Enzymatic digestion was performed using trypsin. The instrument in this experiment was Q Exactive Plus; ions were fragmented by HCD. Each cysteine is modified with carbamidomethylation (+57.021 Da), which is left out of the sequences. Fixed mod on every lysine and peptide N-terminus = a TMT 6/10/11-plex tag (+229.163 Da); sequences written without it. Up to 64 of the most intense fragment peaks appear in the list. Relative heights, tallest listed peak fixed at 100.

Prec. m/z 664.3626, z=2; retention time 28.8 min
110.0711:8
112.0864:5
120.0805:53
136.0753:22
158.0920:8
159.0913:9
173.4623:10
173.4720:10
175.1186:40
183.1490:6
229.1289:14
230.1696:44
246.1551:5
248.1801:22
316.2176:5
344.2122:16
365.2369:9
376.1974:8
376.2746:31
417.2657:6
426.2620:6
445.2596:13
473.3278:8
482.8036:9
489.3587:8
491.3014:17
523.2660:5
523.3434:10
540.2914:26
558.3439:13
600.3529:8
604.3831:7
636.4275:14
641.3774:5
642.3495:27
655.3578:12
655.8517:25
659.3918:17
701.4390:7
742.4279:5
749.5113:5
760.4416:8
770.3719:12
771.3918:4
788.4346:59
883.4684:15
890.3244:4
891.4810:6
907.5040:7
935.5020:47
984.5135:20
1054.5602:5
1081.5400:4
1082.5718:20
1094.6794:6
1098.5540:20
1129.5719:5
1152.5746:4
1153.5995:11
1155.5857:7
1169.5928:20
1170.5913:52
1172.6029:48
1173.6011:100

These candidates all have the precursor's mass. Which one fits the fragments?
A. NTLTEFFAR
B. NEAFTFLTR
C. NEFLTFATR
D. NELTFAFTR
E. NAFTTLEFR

Choice A (NTLTEFFAR). How many b and y ions match? 13 for A, 4 for B, 4 for C, 4 for D and 4 for E.

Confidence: near certain
Labelled peaks:
175.1186 → y1 +R
246.1551 → y2 +A
540.2914 → y4 +FF
883.4684 → y7 +LTE
984.5135 → y8 +T
344.2122 → b1 +N
445.2596 → b2 +T
558.3439 → b3 +L
659.3918 → b4 +T
788.4346 → b5 +E
935.5020 → b6 +F
1082.5718 → b7 +F
1153.5995 → b8 +A
158.0920 → y1-NH3
229.1289 → y2-NH3
376.1974 → y3-NH3
523.2660 → y4-NH3
641.3774 → b4-H2O
316.2176 → a1
417.2657 → a2
760.4416 → a5
907.5040 → a6
655.3578 → p-H2O^2
655.8517 → p-NH3^2
112.0864 → imm R-NH3
120.0805 → imm F
230.1696 → intact tag